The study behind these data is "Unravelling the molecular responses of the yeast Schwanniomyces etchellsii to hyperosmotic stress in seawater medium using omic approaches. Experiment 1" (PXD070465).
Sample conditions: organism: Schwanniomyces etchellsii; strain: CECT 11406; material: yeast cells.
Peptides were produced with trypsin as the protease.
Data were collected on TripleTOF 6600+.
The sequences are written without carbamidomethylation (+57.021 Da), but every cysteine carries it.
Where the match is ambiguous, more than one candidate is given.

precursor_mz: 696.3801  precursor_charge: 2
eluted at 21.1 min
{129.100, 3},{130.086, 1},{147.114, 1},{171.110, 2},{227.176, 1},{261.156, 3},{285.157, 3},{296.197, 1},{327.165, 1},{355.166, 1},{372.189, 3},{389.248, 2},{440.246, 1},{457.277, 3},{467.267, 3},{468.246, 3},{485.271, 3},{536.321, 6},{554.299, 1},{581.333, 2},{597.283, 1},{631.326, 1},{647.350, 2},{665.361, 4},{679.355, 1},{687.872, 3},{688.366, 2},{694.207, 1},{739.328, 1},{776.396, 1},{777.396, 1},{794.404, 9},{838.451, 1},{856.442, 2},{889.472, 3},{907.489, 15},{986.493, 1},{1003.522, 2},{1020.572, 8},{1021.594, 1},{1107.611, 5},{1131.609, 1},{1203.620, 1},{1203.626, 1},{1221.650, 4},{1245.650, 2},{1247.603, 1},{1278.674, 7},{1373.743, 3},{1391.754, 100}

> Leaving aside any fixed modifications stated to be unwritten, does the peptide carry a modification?
No, nothing to report.

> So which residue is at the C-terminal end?
Lysine, i.e. K.

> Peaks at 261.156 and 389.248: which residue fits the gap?
The distance between the peaks is 128.092, which fits the residue mass of lysine (K), 128.095.

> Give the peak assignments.
y1 +K 147.11; y2 +N 261.16; y3 +K 389.25; y4 +F 536.32; y5 +E 665.36; y6 +E 794.40; y7 +L 907.49; y8 +L 1020.57; y9 +S 1107.61; y9 2+ 554.30; y10 +N 1221.65; y11 +G 1278.67; b2 +LG 171.11; b3 +N 285.16; b4 +S 372.19; b5 +L 485.27; b8 +LEE 856.44; b9 +F 1003.52; b10 +K 1131.61; b11 +N 1245.65; y1-NH3 130.09; y5-H2O 647.35; y6-H2O 776.40; y7-H2O 889.47; y10-H2O 1203.63; y11-NH3 2+ 631.33; b4-NH3 355.17; b5-H2O 467.27; b5-NH3 468.25; b6-NH3 581.33; b9-NH3 986.49; a5 457.28; precursor-NH3 2+ 687.87; precursor 1391.75; LL internal 227.18

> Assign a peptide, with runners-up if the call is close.
LGNSLLEEFKNK
Estimated confidence: 99%

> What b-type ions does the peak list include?
b2, b3, b4, b5, b8, b9, b10 and b11.

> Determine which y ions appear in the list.
y1, y2, y3, y4, y5, y6, y7, y8, y9, y10 and y11.